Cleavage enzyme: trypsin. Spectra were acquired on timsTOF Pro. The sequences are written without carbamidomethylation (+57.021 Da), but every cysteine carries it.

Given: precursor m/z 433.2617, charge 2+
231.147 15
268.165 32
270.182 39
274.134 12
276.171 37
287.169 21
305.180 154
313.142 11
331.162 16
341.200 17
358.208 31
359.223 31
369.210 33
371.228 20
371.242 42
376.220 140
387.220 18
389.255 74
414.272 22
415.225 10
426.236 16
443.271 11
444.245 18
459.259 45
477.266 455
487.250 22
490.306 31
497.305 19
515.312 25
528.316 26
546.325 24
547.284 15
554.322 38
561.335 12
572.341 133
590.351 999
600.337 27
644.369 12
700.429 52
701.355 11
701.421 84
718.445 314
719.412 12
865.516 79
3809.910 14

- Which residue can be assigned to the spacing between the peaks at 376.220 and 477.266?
  Difference 101.046, in line with threonine (T) (residue mass 101.048).

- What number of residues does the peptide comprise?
  Peptide length = 8 residues.

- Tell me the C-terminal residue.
  It is lysine (K).

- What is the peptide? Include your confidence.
  FKLTATGK (0.99)

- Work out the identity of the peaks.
  y(3) at 305.180; y(4) at 376.220; y(5) at 477.266; y(6) at 590.351; y(7) at 718.445; b(2) at 276.171; b(3) at 389.255; b(4) at 490.306; b(5) at 561.335; b(7) at 719.412; y(3)-H2O at 287.169; y(4)-H2O at 358.208; y(5)-H2O at 459.259; y(6)-H2O at 572.341; y(7)-H2O at 700.429; y(7)-NH3 at 701.421; b(3)-H2O at 371.242; b(6)-H2O at 644.369; precursor at 865.516; internal-TATG at 331.162; internal-KLTA at 414.272